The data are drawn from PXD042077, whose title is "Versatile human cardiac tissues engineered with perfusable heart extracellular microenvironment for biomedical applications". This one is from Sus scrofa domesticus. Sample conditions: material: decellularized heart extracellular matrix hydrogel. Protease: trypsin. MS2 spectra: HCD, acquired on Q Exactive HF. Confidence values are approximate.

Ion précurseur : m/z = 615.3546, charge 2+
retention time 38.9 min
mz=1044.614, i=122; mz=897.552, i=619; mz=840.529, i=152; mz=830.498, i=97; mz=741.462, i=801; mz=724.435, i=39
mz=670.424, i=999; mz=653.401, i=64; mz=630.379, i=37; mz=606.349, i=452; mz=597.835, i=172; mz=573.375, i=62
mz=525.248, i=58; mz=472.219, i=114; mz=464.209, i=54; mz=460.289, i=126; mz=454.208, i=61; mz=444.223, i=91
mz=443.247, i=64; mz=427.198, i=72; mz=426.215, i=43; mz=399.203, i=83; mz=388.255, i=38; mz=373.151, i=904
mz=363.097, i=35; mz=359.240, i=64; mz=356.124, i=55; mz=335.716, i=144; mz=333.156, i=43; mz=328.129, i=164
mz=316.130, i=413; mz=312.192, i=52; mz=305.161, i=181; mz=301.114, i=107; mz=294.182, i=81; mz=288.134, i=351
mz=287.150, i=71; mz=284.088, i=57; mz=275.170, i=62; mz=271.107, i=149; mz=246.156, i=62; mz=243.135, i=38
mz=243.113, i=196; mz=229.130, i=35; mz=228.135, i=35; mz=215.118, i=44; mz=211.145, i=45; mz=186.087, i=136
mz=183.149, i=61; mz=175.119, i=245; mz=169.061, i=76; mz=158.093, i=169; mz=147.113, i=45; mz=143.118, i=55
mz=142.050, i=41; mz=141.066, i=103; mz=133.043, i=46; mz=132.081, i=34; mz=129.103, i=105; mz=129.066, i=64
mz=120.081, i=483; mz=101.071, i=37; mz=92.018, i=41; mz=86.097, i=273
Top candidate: [Carbamidomethyl]-QFGVAPLTIAR [0.60]
Annotated peaks:
y6: 670.424
b3-NH3: 373.151
y7: 741.462
y9: 897.552
imm. F: 120.081
precursor-H2O 2+: 606.349
b2-NH3: 316.130
imm. L/I: 86.097
y1: 175.119
a2: 305.161
a1: 158.093
y8: 840.529
y6 2+: 335.716
b1: 186.087
y4: 460.289
y10: 1044.614
b4-NH3: 472.219
internal PLT-H2O: 294.182
y6-NH3: 653.401
y3: 359.240
y2: 246.156
y5: 573.375
internal PL-CO: 183.149
internal PLT: 312.192
internal PL: 211.145
b2: 333.156
y7-NH3: 724.435
imm. Q: 101.071
y2-NH3: 229.130
internal GVA: 228.135